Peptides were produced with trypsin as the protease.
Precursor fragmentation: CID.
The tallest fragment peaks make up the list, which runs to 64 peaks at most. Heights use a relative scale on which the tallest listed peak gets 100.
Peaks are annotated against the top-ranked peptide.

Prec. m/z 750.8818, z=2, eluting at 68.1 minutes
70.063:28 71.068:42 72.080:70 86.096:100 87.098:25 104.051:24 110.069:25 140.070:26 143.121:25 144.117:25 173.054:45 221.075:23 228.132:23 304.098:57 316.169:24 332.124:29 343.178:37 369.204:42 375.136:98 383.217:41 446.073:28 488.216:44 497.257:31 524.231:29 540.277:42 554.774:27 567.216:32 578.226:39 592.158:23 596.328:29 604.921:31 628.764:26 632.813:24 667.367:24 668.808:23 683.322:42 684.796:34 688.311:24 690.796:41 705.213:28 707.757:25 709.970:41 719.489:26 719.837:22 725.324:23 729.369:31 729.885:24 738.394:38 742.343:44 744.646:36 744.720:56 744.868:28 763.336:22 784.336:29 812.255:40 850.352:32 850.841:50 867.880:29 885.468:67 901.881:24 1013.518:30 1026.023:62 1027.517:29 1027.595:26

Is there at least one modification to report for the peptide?
Yes. The peptide carries the following: carbamylation on the N-terminus.

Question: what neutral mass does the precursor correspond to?
A neutral mass of 1499.749 Da follows from (m/z − 1.00728) × 2.

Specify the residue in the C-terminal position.
Arginine, written R.

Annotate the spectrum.
y3 +HGR at 369.204 | y4 +Q at 497.257 | y5 +V at 596.328 | y6 +A at 667.367 | y7 +A at 738.394 | y8 +F at 885.468 | y9 +Q at 1013.518 | b1 +(carb)-E at 173.054 | b2 +M at 304.098 | b3 +A at 375.136 | b4 +L at 488.216 | b6 +QF at 763.336 | int. MAL at 316.169 | Imm-V at 72.080 | Imm-L/I at 86.096 | Imm-M at 104.051 | Imm-H at 110.069

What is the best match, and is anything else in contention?
(carb)-EMALQFAAVQHGR
Confidence: 0.90

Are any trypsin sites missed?
Zero missed sites.

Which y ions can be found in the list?
y3, y4, y5, y6, y7, y8 and y9.